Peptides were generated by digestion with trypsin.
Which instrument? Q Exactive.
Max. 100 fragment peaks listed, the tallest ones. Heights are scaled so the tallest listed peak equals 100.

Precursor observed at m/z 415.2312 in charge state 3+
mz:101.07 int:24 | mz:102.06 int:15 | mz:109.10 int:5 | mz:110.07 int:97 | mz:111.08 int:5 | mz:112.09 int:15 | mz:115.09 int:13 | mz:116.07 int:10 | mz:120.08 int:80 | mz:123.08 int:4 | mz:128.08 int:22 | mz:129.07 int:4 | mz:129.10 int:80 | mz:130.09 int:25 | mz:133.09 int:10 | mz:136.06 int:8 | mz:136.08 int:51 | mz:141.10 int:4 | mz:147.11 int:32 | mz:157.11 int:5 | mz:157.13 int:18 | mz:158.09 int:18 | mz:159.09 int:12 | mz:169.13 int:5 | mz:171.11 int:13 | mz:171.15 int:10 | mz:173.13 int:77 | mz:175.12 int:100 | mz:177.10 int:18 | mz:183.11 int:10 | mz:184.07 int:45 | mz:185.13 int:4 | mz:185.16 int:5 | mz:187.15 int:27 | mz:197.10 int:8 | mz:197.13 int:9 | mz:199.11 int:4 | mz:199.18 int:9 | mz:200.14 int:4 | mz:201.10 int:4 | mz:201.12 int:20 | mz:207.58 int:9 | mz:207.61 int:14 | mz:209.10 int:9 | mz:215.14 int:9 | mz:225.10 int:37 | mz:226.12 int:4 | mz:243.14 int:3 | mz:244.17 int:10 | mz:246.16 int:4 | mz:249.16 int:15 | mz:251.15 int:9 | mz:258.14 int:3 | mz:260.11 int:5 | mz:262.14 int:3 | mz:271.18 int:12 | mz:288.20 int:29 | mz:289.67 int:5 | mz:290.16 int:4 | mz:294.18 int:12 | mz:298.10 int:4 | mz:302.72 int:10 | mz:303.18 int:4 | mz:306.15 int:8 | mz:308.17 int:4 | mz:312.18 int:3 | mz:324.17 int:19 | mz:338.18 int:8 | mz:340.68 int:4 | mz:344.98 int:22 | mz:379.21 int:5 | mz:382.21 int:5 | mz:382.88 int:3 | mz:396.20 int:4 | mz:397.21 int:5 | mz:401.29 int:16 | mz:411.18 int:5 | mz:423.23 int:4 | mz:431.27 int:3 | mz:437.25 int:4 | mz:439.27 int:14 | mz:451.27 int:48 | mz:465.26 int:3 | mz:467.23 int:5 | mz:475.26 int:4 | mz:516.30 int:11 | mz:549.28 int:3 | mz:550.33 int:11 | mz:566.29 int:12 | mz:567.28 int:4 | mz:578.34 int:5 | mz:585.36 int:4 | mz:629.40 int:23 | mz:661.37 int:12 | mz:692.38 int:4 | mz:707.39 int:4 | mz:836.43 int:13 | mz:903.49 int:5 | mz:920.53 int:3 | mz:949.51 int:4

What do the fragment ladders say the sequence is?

Since the precursor at m/z 415.2312 has charge 3+, its neutral mass is 1242.672 Da.

y ladder from the C-terminus, baseline water + proton = 19.018:
y1 175.12: +156.10 = R
y2 288.20: +113.08 = L/I
y3 451.27: +163.07 = Y
y4 550.33: +99.06 = V
y? 920.53: +370.20 = a stretch of undetermined residues
Last y -> MH+ (whole peptide): 323.15 = maybe H + W; order not shown

Reading the b ions from the N-terminus, with a proton (1.007) as the start:
b? 324.17: +323.16 = a stretch of undetermined residues
b? 437.25: +113.08 = L/I
b? 566.29: +129.04 = E

b 566.29 plus y 550.33 differs from the neutral mass plus two protons by 128.07 = Q

Together the steps give <323.16>LEQVYLR, with each open stretch written as its mass. I and L are not distinguished.

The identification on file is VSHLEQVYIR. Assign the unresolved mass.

323.16: VSH, 323.159 by calculation
Total: 1242.672 Da calculated, 1242.672 Da from the precursor.

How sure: secure, 99%
Annotation: 175.12 [y1], 110.07 [imm(H)], 136.08 [imm(Y)], 451.27 [y3], 288.20 [y2], 101.07 [imm(Q)], 324.17 [b3], 158.09 [y1-17], 102.06 [imm(E)], 112.09 [imm(R-17)], 271.18 [y2-17], 661.37 [y5-17], 566.29 [b5], 550.33 [y4], 338.18 [int(SHL)], 306.15 [b3-18], 467.23 [int(SHLE)], 382.21 [y9(3+)], 157.11 [y1-18], 397.21 [b7(2+)], 903.49 [y7-17], 437.25 [b4], 920.53 [y7]